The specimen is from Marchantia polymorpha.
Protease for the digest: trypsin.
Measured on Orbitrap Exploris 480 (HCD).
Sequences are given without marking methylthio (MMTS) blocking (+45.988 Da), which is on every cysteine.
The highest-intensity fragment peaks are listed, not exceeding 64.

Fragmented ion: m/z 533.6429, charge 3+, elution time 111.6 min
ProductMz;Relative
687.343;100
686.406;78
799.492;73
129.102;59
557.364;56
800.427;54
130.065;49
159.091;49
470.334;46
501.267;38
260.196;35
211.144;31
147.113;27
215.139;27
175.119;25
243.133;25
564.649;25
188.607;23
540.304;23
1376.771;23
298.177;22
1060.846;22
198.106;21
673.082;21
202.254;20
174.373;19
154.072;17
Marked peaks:
mz,ion
129.102,y1-H2O
147.113,y1
159.091,imm(W)
211.144,PI internal
215.139,LE-CO internal
243.133,LE internal
260.196,y2
298.177,SPI internal
470.334,y4
501.267,b5
557.364,y5
686.406,y6
687.343,b6
799.492,y7
800.427,b7
Proposed peptides:
1) KLGSDWLLESPILK | 0.99
Calculated mass: 1597.9079 Da
Error: -0.7 ppm
Backbone bonds with an ion: 8 of 13
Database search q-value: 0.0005